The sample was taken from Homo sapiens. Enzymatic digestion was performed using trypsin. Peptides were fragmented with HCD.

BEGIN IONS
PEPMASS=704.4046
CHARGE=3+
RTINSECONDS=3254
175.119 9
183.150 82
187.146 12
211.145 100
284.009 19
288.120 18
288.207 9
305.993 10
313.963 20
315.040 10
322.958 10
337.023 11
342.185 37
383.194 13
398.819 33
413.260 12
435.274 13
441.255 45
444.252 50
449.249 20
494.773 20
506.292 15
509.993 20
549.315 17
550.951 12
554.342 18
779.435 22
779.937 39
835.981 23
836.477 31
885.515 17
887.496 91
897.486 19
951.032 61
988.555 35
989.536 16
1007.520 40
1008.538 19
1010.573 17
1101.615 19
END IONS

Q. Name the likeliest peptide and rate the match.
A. PLMVLGSQALLTPTSADKLR (very high, 99%)

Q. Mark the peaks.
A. y1 at 175.12; a2 at 183.15; b2 at 211.15; y2 at 288.21; b3 at 342.19; a4 at 413.26; b4 at 441.26; y8 2+ at 444.25; y9 2+ at 494.77; b5 at 554.34; y15 2+ at 779.44; y15 2+ iso1 at 779.94; y16 2+ at 835.98; y16 2+ iso1 at 836.48; y17 2+ at 885.52; y8 at 887.50; b9 at 897.49; y18 2+ at 951.03; y9 at 988.56; b10 at 1010.57; y10 at 1101.62

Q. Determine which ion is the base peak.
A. m/z 211.145 is labelled b2, which refers to the first 2 residues (PL), charge 1+.

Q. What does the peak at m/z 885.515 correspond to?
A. The annotation at m/z 885.515 is y17 2+, which stands for the last 17 residues (VLGSQALLTPTSADKLR), charge 2+.

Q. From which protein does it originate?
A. 2-hydroxyacyl-CoA lyase 2 (ILVBL, A1L0T0), residues 286 to 305.

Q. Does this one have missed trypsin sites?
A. 1 found, after K18.